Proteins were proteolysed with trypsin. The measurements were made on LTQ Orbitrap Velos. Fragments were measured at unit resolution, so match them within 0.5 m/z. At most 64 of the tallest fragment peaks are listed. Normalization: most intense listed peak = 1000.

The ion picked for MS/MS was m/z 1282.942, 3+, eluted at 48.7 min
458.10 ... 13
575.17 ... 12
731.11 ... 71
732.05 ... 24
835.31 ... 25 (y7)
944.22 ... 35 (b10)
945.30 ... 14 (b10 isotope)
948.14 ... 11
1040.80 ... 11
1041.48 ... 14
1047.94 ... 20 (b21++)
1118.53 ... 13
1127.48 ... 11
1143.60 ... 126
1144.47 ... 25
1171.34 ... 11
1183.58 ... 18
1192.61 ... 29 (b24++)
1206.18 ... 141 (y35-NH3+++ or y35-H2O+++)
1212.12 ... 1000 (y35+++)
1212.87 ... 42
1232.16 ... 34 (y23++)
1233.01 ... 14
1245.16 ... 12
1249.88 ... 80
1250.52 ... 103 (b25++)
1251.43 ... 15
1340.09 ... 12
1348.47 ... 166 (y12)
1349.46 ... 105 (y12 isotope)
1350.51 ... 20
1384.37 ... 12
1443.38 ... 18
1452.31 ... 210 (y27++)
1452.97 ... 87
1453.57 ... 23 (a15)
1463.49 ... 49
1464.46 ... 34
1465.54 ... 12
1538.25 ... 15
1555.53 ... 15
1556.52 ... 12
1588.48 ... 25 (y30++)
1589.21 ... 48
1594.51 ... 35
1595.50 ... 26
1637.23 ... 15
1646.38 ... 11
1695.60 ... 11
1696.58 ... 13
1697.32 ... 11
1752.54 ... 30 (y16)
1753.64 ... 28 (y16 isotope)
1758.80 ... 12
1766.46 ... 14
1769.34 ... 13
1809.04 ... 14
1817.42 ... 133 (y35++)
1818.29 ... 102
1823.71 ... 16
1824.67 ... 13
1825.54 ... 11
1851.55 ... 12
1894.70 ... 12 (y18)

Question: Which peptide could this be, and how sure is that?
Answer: NVPSGTDTGDPQSKPLGDWAAGTMDPESSIFIEDAIK
P(correct): 0.99
Could also be: -

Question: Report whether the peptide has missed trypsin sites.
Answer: Missed sites: 0.

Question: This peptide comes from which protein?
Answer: Apolipoprotein L1 (APOL1, O14791), residues 37 to 73.

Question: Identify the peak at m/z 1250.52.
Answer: m/z 1250.52 is assigned as b25++, that is, the first 25 residues (NVPSGTDTGDPQSKPLGDWAAGTMD), charge 2+.

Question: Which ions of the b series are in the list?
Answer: b10, b21, b24 and b25.